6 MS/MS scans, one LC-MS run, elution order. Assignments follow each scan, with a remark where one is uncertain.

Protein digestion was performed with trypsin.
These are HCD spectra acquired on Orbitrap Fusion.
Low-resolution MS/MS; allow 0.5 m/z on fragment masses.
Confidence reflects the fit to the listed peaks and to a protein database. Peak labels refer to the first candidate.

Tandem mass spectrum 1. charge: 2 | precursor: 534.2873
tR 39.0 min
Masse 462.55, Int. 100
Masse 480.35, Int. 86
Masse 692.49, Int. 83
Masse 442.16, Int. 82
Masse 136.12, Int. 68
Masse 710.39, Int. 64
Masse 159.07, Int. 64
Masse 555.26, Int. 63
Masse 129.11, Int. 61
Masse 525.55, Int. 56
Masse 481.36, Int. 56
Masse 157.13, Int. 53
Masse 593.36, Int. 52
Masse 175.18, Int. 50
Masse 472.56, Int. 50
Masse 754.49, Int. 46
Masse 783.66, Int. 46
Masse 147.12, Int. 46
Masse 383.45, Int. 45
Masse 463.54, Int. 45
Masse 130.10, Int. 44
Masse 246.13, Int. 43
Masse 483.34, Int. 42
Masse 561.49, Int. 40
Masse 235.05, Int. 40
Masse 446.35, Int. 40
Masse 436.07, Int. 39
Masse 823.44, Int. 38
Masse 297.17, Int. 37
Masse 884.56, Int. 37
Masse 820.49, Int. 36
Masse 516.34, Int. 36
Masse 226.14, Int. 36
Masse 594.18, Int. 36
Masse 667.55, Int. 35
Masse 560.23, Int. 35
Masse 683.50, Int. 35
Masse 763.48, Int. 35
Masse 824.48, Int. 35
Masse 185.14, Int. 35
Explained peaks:
mz,ion
147.12,y(1) +K
246.13,y(2) +V
480.35,y(4) +PH
593.36,y(5) +L
297.17,y(5)++
692.49,y(6) +V
763.48,y(7) +A
820.49,y(8) +G
129.11,y(1)-H2O
525.55,parent-H2O++
Proposed sequence: GSCGAVLPHVK [90%]
Measured neutral mass: 1066.560 Da

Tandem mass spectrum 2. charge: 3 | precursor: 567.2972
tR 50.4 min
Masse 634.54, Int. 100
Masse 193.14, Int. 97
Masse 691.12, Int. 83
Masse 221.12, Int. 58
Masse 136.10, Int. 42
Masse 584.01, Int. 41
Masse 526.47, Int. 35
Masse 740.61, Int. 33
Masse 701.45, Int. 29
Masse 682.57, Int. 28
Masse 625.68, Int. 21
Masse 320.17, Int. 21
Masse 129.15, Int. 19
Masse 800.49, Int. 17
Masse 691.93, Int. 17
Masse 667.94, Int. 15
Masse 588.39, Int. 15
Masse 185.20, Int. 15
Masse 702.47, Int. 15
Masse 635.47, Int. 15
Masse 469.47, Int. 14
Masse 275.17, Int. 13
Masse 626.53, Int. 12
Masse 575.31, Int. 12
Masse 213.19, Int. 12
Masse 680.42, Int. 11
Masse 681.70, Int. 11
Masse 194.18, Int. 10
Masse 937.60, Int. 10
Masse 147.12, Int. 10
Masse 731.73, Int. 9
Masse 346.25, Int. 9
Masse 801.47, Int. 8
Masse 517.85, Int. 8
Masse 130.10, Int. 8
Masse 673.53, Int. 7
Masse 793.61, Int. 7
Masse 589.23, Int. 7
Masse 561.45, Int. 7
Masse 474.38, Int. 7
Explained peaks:
mz,ion
147.12,y(1) +K
275.17,y(2) +Q
346.25,y(3) +A
474.38,y(4) +Q
588.39,y(5) +N
701.45,y(6) +I
800.49,y(7) +V
937.60,y(8) +H
469.47,y(8)++
526.47,y(9)++ +N
584.01,y(10)++ +N[Deamidated]
634.54,y(11)++ +T
691.12,y(12)++ +L
740.61,y(13)++ +V
221.12,b(2) +GY
320.17,b(3) +V
129.15,y(1)-H2O
193.14,a(2)
561.45,parent-H2O+++
136.10,immonium Y
589.23,y(5) M+1
702.47,y(6) M+1
801.47,y(7) M+1
Proposed sequence: GYVLTN[Deamidated]NHVINQAQK [55%] or GYVLTNN[Deamidated]HVINQAQK [40%]
Measured neutral mass: 1698.870 Da

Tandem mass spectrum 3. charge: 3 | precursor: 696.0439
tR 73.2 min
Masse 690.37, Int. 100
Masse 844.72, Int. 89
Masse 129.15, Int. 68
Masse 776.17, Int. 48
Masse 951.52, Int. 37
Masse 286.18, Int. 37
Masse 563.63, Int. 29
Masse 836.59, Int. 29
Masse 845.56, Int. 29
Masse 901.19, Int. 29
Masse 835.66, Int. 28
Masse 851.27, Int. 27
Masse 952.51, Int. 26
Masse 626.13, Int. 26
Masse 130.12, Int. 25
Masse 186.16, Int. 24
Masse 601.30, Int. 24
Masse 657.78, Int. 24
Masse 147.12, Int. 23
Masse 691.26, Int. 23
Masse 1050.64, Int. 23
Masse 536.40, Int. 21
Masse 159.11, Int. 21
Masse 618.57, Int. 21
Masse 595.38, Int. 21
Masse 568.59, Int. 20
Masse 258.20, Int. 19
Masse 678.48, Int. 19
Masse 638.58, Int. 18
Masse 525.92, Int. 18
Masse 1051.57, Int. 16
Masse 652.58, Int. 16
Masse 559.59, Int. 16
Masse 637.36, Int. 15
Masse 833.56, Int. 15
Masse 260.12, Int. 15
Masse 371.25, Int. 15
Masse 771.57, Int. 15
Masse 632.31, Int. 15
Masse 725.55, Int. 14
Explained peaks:
mz,ion
147.12,y(1) +K
260.12,y(2) +L
836.59,y(7)
951.52,y(8) +D
1050.64,y(9) +V
525.92,y(9)++
618.57,y(11)++ +GK
725.55,y(13)++ +TI
776.17,y(14)++ +T
844.72,y(15)++ +H
563.63,y(15)+++
901.19,y(16)++ +I
601.30,y(16)+++
286.18,b(3) +N[Deamidated]GI
536.40,b(5) +IH
637.36,b(6) +T
568.59,b(11)++
626.13,b(12)++ +D
129.15,y(1)-H2O
835.66,y(15)-H2O++
833.56,b(8)-H2O
559.59,b(11)-H2O++
258.20,a(3)
371.25,y(3)-NH3 or a(4)
690.37,parent-H2O+++
952.51,y(8) M+1
1051.57,y(9) M+1
Proposed sequence: N[Deamidated]GIIHTTIGKVDFDADKLK [98%]
Mass error: -0.4 ppm
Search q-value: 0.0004
Measured neutral mass: 2085.110 Da
Order not fixed by the main ion series: N1-I3, T7-I8, G9-K10, F13-K17

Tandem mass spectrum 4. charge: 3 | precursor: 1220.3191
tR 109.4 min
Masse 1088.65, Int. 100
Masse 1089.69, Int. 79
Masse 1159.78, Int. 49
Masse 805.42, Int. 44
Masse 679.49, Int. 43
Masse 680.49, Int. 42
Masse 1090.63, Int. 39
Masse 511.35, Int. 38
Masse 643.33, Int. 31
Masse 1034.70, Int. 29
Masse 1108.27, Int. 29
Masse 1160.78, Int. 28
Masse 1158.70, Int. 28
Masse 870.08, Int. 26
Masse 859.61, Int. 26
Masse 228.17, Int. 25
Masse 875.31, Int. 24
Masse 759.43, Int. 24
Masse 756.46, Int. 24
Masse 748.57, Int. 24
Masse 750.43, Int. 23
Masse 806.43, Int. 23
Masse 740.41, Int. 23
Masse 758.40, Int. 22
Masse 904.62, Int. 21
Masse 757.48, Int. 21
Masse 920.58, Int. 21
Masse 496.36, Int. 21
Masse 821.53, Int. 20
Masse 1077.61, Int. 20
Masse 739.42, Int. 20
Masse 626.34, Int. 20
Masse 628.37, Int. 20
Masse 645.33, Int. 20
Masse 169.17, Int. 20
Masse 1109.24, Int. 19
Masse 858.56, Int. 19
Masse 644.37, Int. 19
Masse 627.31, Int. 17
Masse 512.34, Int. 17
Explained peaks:
mz,ion
511.35,y(5)
679.49,y(7) +PA
750.43,y(8) +A
821.53,y(9) +A
920.58,y(10) +V
496.36,y(11)++ +A
1088.65,y(12) +P
1159.78,y(13) +A
1034.70,y(23)++
875.31,b(9)
228.17,y(2)-H2O
758.40,b(8)-H2O
759.43,b(8)-NH3
858.56,b(9)-NH3
645.33,b(7)-H2O or b(13)++
512.34,y(5) M+1
1089.69,y(12) M+1
1160.78,y(13) M+1
Proposed sequence: TNSSSSVLVGPLFGSSAPAPVTVGN[Deamidated]TAAPAVAAPAPAPVK [50%] or TNSSSSVLVGPLFGSSAPAPVTVGNTAAPAVAAPAPAPVK picked at isotope +1 [25%]
Measured neutral mass: 3657.935 Da

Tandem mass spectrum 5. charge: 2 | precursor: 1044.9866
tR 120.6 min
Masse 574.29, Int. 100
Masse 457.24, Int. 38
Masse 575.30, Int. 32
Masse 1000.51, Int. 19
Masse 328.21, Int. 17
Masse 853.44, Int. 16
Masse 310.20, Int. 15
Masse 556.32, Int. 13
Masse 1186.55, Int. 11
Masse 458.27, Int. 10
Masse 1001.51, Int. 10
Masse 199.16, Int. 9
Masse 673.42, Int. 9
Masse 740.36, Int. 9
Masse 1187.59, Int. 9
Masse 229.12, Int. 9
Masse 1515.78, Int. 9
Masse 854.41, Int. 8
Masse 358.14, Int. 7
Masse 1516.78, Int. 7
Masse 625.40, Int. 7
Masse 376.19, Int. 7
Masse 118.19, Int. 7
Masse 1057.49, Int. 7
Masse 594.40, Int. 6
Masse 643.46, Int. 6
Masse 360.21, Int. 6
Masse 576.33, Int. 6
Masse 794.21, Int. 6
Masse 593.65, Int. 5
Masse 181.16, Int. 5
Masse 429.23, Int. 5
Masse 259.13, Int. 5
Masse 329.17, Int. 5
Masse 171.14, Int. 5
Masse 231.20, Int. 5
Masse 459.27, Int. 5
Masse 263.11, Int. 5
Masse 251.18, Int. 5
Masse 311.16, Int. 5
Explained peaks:
mz,ion
118.19,y(1) +V
376.19,y(3) +EE
574.29,y(5) +PT
673.42,y(6) +V
251.18,b(2) +LH
625.40,b(5) +NME
740.36,b(6) +D
853.44,b(7) +L
1000.51,b(8) +F
1057.49,b(9) +G
1186.55,b(10) +E
643.46,b(11)++ +V
1515.78,b(13) +MV
229.12,y(2)-H2O
358.14,y(3)-H2O
556.32,y(5)-H2O
575.30,y(5) M+1
854.41,b(7) M+1
1001.51,b(8) M+1
1187.59,b(10) M+1
1516.78,b(13) M+1
Proposed sequence: LHNMEDLFGEVMVPTEEV [99%]
Mass error: +2.0 ppm
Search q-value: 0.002
Measured neutral mass: 2087.959 Da
Order not fixed by the main ion series: L1-H2, N3-E5, P14-T15

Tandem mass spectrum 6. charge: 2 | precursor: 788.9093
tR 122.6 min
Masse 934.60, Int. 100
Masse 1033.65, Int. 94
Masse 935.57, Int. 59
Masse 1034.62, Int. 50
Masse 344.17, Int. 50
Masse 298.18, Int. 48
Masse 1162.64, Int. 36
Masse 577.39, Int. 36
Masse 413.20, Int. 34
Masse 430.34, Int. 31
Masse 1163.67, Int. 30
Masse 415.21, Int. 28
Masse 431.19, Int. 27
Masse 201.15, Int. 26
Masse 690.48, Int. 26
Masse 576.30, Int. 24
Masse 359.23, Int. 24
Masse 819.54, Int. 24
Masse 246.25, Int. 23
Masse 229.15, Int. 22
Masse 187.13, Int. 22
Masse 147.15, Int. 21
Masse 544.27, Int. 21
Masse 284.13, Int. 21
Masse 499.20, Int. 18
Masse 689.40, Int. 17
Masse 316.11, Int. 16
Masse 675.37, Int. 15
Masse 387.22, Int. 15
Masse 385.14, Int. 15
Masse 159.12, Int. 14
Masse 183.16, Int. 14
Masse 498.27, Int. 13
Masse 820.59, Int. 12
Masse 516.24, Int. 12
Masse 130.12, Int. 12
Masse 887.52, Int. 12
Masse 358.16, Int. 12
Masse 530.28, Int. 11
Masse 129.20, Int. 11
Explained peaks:
mz,ion
147.15,y(1) +K
246.25,y(2) +V
359.23,y(3) +L
430.34,y(4) +A
577.39,y(5) +F
690.48,y(6) +L
819.54,y(7) +E
934.60,y(8) +D
1033.65,y(9) +V
1162.64,y(10) +E
229.15,b(2) +[Formyl]-LS
344.17,b(3) +D
415.21,b(4) +A
544.27,b(5) +E
887.52,b(8) +VDE
129.20,y(1)-H2O
130.12,y(1)-NH3
201.15,a(2)
316.11,a(3)
387.22,a(4)
516.24,a(5)
820.59,y(7) M+1
935.57,y(8) M+1
1034.62,y(9) M+1
1163.67,y(10) M+1
Proposed sequence: [Formyl]-LSDAEVDELFALVK [50%] or LS[Formyl]DAEVDELFALVK [15%]
Measured neutral mass: 1575.804 Da